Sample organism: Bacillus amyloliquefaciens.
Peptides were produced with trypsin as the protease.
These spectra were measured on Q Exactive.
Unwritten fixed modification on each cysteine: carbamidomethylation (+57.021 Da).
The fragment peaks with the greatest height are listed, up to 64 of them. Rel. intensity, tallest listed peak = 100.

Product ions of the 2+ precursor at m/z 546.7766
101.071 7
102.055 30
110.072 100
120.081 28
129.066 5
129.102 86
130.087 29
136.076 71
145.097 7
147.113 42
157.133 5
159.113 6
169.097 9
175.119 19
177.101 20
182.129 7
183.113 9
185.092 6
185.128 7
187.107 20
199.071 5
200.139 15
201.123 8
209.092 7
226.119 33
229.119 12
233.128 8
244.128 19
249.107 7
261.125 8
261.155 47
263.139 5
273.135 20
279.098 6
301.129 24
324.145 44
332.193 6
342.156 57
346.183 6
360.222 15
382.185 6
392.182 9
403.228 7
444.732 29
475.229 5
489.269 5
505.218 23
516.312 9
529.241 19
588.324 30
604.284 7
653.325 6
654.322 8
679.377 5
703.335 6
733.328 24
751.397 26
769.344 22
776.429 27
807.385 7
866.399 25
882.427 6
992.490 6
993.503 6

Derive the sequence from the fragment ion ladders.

Converting the precursor at m/z 546.7766 (2+) to neutral mass gives 1091.539 Da.

The y ladder begins at 19.018 (water plus a proton) and is read from the C-terminus:
y1 147.113: +128.095 = K
y2 261.155: +114.042 = N
y3 360.222: +99.067 = V
y4 489.269: +129.047 = E
y6 751.397: +262.128 = possibly V + Y
From the end of the y ladder to the whole peptide (MH+): 341.15 = an open gap

Reading from the N-terminal end, the b series starts at a proton (1.007):
b(n) 342.156: +341.149 = an open gap
b(n) 505.218: +163.062 = Y
b(n) 604.284: +99.066 = V
b(n) 733.328: +129.044 = E
Delta (MH+ - H2O - last b): 341.21 = an open gap

These steps get as far as {341.149}YVEVNK, leaving the gaps open.

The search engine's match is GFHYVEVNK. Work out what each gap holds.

341.149 Da is GFH, whose residues add up to 341.149.
Peptide mass: 1091.540 Da (calculated).

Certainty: 0.99
Assigned peaks: imm. H 110.072, y1-H2O 129.102, imm. Y 136.076, b3 342.156, y2 261.155, b3-H2O 324.145, y1 147.113, imm. E 102.055, y1-NH3 130.087, y7^2 444.732, imm. F 120.081, y6 751.397, b6 733.328, internal HY 301.129, b4 505.218, a2 177.101, internal HY-CO 273.135, internal HYVE 529.241, y2-NH3 244.128, y3 360.222, internal VE 229.119, internal YVE 392.182, internal VE-CO 201.123, b5 604.284, y4 489.269, internal YV 263.139